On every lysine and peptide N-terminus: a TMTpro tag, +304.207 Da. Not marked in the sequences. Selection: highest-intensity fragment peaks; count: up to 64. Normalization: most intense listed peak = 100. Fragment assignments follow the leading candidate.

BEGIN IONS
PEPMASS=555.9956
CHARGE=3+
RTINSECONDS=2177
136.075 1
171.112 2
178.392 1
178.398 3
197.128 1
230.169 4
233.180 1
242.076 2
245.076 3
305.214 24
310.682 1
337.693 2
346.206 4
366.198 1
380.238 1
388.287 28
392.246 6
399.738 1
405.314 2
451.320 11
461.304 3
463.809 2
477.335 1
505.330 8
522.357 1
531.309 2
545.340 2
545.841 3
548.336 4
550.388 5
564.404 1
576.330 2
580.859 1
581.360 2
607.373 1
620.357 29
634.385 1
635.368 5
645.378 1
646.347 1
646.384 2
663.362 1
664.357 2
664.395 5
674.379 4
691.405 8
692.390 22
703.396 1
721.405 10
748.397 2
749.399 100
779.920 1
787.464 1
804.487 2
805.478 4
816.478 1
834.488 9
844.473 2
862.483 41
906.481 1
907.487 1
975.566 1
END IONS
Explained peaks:
ion	m/z
y1+ +K	451.320
y3+ +S(-h2o)N	634.385
y4+ +G	691.405
y4++	346.206
y5+ +I	804.487
b1+ +S	392.246
b2+ +L	505.330
b3+ +D	620.357
b4+ +E	749.399
b5+ +I	862.483
b6+ +I	975.566
y2-NH3+	548.336
y4-NH3+	674.379
y4-NH3++	337.693
y5-NH3+	787.464
b5-H2O+	844.473
a2+	477.335
a4+	721.405
a5+	834.488
int(IG)	171.112
int(DE)	245.076
cleaved tag	305.214
Best candidate: SLDEIIGS(-h2o)NK
Estimated probability: 85%
Mods: dehydration on S8
Molecular formula: C61[13C]14H126N14[15N]4O23
Monoisotopic mass: 1664.9594 Da
Precursor error: +3.3 ppm
Matched intensity: 68%
Cleavages seen: 8 of 9
Residues whose order the peaks leave open: S8-N9

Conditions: Species of origin: Saccharomyces cerevisiae. Sample conditions: strain: W303; material: cells; genotype: wild type; medium: YEPD (yeast extract, peptone, glucose); method: TMT isobaric labelling. Proteolysis was carried out with trypsin. Fragmentation: HCD.